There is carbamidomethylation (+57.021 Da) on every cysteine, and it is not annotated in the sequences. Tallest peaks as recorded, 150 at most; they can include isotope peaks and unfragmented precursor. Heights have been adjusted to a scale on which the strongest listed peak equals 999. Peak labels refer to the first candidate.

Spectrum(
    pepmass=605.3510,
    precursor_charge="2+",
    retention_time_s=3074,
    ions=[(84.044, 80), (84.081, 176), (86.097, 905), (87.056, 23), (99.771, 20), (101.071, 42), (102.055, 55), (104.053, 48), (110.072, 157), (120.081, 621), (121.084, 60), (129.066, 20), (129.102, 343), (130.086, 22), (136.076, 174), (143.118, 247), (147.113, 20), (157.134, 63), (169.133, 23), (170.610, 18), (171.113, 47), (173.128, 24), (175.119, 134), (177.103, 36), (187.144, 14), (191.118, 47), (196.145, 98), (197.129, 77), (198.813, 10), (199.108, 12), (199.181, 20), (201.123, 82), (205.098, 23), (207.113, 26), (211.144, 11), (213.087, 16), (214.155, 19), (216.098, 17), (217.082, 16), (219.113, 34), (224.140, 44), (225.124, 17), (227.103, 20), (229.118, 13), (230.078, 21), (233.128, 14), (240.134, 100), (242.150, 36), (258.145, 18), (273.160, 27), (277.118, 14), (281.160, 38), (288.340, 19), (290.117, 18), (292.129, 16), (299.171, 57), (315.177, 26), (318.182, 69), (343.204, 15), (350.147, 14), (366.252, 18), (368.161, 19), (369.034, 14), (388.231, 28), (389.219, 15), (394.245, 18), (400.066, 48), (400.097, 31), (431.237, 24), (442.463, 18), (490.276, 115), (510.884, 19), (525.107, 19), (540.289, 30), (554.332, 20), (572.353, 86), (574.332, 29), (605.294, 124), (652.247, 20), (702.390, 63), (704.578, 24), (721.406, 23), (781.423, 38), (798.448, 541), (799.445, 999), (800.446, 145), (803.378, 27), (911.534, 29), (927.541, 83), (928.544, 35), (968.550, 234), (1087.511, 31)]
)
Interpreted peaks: 175.119 (y1 +R); 388.231 (y3 +VN); 572.353 (y5 +AI); 798.448 (y7 +PE); 911.534 (y8 +L); 968.550 (y9 +G); 242.150 (b2 +QL); 299.171 (b3 +G); 781.423 (y7-NH3); 224.140 (b2-H2O); 225.124 (b2-NH3); 281.160 (b3-H2O); 394.245 (b4-H2O); 101.071 (a1); 214.155 (a2); 84.044 (imm E-H2O); 86.097 (imm L/I); 87.056 (imm N); 102.055 (imm E)
Match: QLGLPEAIVNR (confidence 99%)
Elemental formula: C53H92N16O16; Error: -0.2 ppm; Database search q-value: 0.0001; Observed mass: 1208.687 Da
Likely co-fragmented peptide: GIFAYGFEKPSAIQQR (3+, m/z 604.65): 171.113 (b2); 318.182 (b3); 389.219 (b4); 431.237 (y3); 702.390 (y6); 799.445 (y7); 927.541 (y8)

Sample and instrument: Derived from Schistosoma mansoni. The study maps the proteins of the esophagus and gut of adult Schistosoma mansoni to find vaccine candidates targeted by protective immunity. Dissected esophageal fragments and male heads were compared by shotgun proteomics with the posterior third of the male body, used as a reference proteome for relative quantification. Recorded for this sample: material: esophageal fragment; time: adult, 45 days after mouse infection. The protein sample was treated with trypsin for digestion.